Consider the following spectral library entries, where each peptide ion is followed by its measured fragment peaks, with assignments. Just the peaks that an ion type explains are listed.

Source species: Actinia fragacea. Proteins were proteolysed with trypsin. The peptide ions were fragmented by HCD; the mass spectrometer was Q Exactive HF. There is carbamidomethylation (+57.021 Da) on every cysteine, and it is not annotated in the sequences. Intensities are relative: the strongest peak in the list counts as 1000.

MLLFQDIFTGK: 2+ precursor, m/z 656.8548
[101.071,24] <Q immonium>,[104.053,177] <M immonium>,
[120.081,132] <F immonium>,[129.103,29] <y1-18>,
[130.087,11] <y1-17>,[147.113,29] <y1>,
[186.124,12] <y2-18>,[199.181,47] <int. LL-28>,
[204.135,93] <y2>,[217.137,1000] <a2>,
[227.176,33] <int. LL>,[229.119,16] <int. DI>,
[233.165,125] <int. LF-28>,[244.094,37] <int. QD>,
[245.132,619] <b2>,[249.124,13] <int. FT>,
[261.160,62] <int. LF>,[276.135,51] <int. FQ>,
[287.171,14] <y3-18>,[305.182,177] <y3>,
[357.177,30] <int. QDI>,[358.216,138] <b3>,
[376.187,21] <int. DIF>,[389.219,18] <int. LFQ>,
[391.162,94] <int. FQD>,[395.709,11] <y7-18(2+)>,
[434.240,27] <y4-18>,[452.251,238] <y4>,
[478.248,16] <y8(2+)>,[504.246,102] <int. LFQD>,
[565.335,106] <y5>,[680.362,151] <y6>,
[790.409,34] <y7-18>,[791.394,100] <y7-17>,
[808.420,207] <y7>,[937.484,18] <y8-18>,
[938.463,12] <y8-17>,[955.488,369] <y8>,
[1050.555,13] <y9-18>,[1051.554,16] <y9-17>,
[1068.572,272] <y9>,[1181.654,39] <y10>
Estimated confidence: near certain

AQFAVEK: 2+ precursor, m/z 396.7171
[101.072,86] <Q immonium>,[102.055,154] <E immonium>,
[120.081,1000] <F immonium>,[129.103,842] <y1-18>,
[130.087,284] <y1-17>,[143.118,95] <int. AV-28>,
[147.113,505] <y1>,[171.113,144] <int. AV>,
[172.108,70] <a2>,[183.077,608] <b2-17>,
[191.119,87] <int. FA-28>,[200.103,588] <b2>,
[201.124,80] <int. VE-28>,[219.113,350] <int. FA>,
[229.119,130] <int. VE>,[258.145,455] <y2-18>,
[276.156,507] <y2>,[300.156,65] <int. AVE>,
[318.180,282] <int. FAV>,[330.146,72] <b3-17>,
[352.193,198] <y6-18(2+)>,[375.224,289] <y3>,
[446.262,315] <y4>,[447.224,101] <int. FAVE>,
[593.330,862] <y5>,[646.316,99] <b6>,
[704.361,312] <y6-17>
Estimated confidence: near certain

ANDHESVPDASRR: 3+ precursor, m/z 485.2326
[102.055,89] <E immonium>,[110.072,384] <H immonium>,
[112.088,74] <R-17 immonium>,[158.093,54] <a2>,
[169.061,87] <b2-17>,[175.119,272] <y1>,
[186.088,102] <b2>,[199.071,44] <int. ES-18>,
[213.087,53] <int. PD>,[217.082,38] <int. ES>,
[225.099,54] <int. DH-28>,[230.077,39] <int. ND>,
[245.149,1000] <y4(2+)>,[253.093,120] <int. DH>,
[267.109,71] <int. HE>,[342.675,141] <y6-17(2+)>,
[351.188,355] <y6(2+)>,[382.136,49] <int. DHE>,
[385.195,356] <y10(3+)>,[400.723,58] <y7(2+)>,
[410.179,115] <a4>,[423.538,130] <y11(3+)>,
[438.174,82] <b4>,[444.239,380] <y8(2+)>,
[461.553,150] <y12(3+)>,[472.263,47] <y4-17>,
[479.227,81] <precursor-18(3+)>,[479.557,160] <precursor-17(3+)>,
[489.290,74] <y4>,[499.754,153] <y9-18(2+)>,
[508.760,567] <y9(2+)>,[527.257,39] <int. PDASR>,
[567.216,89] <b5>,[577.289,356] <y10(2+)>,
[587.290,67] <y5-17>,[634.803,200] <y11(2+)>,
[636.235,72] <b6-18>,[654.247,98] <b6>,
[684.344,131] <y6-17>,[701.369,134] <y6>,
[735.306,96] <b7-18>,[753.316,73] <b7>
Estimated confidence: near certain

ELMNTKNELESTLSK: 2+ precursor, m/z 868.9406
[102.056,117] <a1>,[104.054,279] <M immonium>,
[129.103,571] <y1-18>,[130.087,170] <y1-17>,
[147.113,411] <y1>,[215.140,734] <a2>,
[216.098,155] <int. NT>,[216.134,217] <y2-18>,
[225.123,164] <b2-18>,[230.150,82] <int. TK>,
[234.145,1000] <y2>,[243.134,791] <b2>,
[246.091,227] <int. MN>,[344.194,79] <int. NTK>,
[347.141,79] <int. MNT>,[347.229,294] <y3>,
[356.164,174] <b3-18>,[374.175,127] <b3>,
[448.278,249] <y4>,[535.309,438] <y5>,
[571.254,189] <b5-18>,[589.268,149] <b5>,
[625.337,128] <y11(2+)>,[636.300,98] <b11-18(2+)>,
[664.353,222] <y6>,[673.353,108] <y12-18(2+)>,
[682.360,349] <y12(2+)>,[686.822,74] <b12-18(2+)>,
[739.366,131] <y13-17(2+)>,[747.877,421] <y13(2+)>,
[777.437,181] <y7>,[804.419,130] <y14(2+)>,
[813.389,77] <b7-18>,[859.936,866] <precursor-18(2+)>,
[906.480,212] <y8>,[942.433,79] <b8-18>,
[960.446,118] <b8>,[1002.510,87] <y9-18>,
[1020.521,822] <y9>,[1073.531,121] <b9>,
[1148.618,480] <y10>,[1202.565,102] <b10>,
[1203.572,102] <b10 13C>,[1249.667,379] <y11>,
[1346.678,126] <y12-17>,[1363.711,345] <y12>,
[1494.748,159] <y13>
Estimated confidence: near certain

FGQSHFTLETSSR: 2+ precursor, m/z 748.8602
[101.072,305] <Q immonium>,[110.072,384] <H immonium>,
[120.081,288] <F immonium>,[175.119,272] <y1>,
[225.099,191] <int. SH>,[285.135,78] <int. HF>,
[333.157,98] <b3>,[394.177,423] <b7-18(2+)>,
[450.231,203] <y4>,[529.253,282] <a5>,
[539.231,79] <b5-18>,[539.273,261] <y9(2+)>,
[557.247,146] <b5>,[579.273,185] <y5>,
[582.785,171] <y10(2+)>,[637.810,96] <y11-18(2+)>,
[675.327,153] <y12(2+)>,[676.317,112] <a6>,
[692.358,316] <y6>,[704.315,232] <b6>,
[739.849,232] <precursor-18(2+)>,[740.352,313] <precursor-17(2+)>,
[793.404,772] <y7>,[940.474,1000] <y8>,
[1030.463,122] <b9-17>,[1077.531,297] <y9>,
[1164.564,311] <y10>
Estimated confidence: near certain

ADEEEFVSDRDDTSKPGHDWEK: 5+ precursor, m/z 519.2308
[102.056,379] <E immonium>,[110.072,110] <H immonium>,
[120.081,895] <F immonium>,[129.103,1000] <y1-18>,
[130.087,213] <y1-17>,[147.113,314] <y1>,
[159.077,327] <a2>,[159.092,56] <W immonium>,
[187.072,425] <b2>,[199.072,54] <int. DT-18>,
[216.135,92] <int. SK>,[217.082,261] <int. DT>,
[231.098,150] <int. EE-28>,[241.082,248] <int. EE-18>,
[245.077,229] <int. DE>,[258.145,75] <y2-18>,
[259.093,163] <int. EE>,[316.113,71] <b3>,
[357.664,55] <y5(2+)>,[374.121,65] <int. DEE>,
[407.168,121] <int. PGHD>,[434.701,448] <y7(2+)>,
[462.236,138] <y3>,[574.200,55] <b5>,
[577.261,92] <y4>,[591.600,683] <y15(3+)>,
[592.788,61] <y10(2+)>,[624.622,382] <y16(3+)>,
[673.645,150] <y17(3+)>,[716.659,75] <y18(3+)>,
[722.287,104] <int. PGHDWE>,[771.340,100] <y6>,
[850.381,73] <y7-18>,[868.395,676] <y7>,
[886.896,81] <y15(2+)>,[936.424,57] <y16(2+)>
Estimated confidence: near certain